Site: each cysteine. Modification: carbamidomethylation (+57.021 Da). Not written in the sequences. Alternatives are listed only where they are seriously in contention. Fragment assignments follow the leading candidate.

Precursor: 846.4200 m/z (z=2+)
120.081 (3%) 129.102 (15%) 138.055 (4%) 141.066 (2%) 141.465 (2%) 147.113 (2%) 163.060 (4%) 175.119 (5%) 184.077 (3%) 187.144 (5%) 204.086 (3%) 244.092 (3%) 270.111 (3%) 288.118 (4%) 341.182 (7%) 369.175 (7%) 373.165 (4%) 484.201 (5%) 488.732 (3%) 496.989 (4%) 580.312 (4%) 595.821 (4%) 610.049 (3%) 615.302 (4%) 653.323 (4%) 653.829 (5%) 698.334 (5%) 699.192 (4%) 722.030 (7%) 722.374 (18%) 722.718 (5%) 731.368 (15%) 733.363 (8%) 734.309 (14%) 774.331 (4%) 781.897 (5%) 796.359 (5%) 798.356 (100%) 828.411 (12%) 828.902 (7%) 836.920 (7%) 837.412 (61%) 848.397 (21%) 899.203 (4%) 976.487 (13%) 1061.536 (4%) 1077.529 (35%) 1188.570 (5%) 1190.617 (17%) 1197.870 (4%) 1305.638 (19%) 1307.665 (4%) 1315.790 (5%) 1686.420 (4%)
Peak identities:
175.119 y1
270.111 b3-H2O
288.118 b3
369.175 b4-H2O
484.201 b5-H2O
595.821 y10^2
615.302 b6
653.323 y11^2
653.829 y11^2 iso1
698.334 b7-H2O
722.374 y13-H2O^2
731.368 y13^2
733.363 y6
781.897 y14^2
837.412 prec-H2O^2
848.397 y7
976.487 y8
1077.529 y9
1190.617 y10
1305.638 y11
Putative peptide: ETGVDLTKDNMALQ(+0.98)R (prob. 0.60); ETGVDLTKDN(+0.98)MALQR (prob. 0.35)
Positional isomers that this scan does not fully resolve.
Source protein: Stress-70 protein, mitochondrial (HSPA9, P38646)
Location: 293-307
Observed mass: 1690.825 Da

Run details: Sample species: Homo sapiens. Proteolysis was carried out with trypsin. Fragmentation method: HCD.